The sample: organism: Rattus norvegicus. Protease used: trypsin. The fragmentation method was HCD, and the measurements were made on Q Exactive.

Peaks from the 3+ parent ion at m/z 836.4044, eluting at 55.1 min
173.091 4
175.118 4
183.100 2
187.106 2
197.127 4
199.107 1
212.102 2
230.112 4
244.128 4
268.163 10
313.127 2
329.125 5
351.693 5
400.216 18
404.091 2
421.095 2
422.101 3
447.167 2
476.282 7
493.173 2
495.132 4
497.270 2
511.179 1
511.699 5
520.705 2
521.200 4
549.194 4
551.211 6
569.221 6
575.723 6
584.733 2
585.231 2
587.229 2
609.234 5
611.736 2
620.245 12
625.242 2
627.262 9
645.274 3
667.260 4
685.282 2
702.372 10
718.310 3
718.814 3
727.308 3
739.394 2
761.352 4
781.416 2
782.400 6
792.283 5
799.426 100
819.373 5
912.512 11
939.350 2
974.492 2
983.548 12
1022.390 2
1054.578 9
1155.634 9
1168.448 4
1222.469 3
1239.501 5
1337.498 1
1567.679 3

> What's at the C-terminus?
Arginine, written R.

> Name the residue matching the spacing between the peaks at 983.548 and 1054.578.
The gap equals 71.030 and corresponds to alanine (A), which has a residue mass of 71.037.

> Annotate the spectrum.
175.118 [y1 +R], 476.282 [y4 +SLT], 702.372 [y6 +PE], 351.693 [y6 2+], 799.426 [y7 +P], 400.216 [y7 2+], 912.512 [y8 +I], 983.548 [y9 +A], 1054.578 [y10 +A], 1155.634 [y11 +T], 187.106 [b2 +VS], 549.194 [b5 +C(cam)SD], 792.283 [b7 +NE], 939.350 [b8 +F], 1168.448 [b10 +TQ], 1239.501 [b11 +A], 781.416 [y7-H2O], 782.400 [y7-NH3], 329.125 [b3-H2O], 1022.390 [b9-H2O], 1222.469 [b11-NH3], 521.200 [a5], 173.091 [TA internal], 212.102 [TQ-H2O internal], 230.112 [TQ internal], 244.128 [TAA internal]

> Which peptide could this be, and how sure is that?
VSC(cam)SDNEFTQALTAAIPPESLTR
Posterior probability: 99%

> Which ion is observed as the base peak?
Peak at m/z 799.426, assigned y7: the last 7 residues (PPESLTR), charge 1+.

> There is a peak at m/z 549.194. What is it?
Ion: b5. m/z: 549.194. Corresponds to the first 5 residues (VSCSD), charge 1+.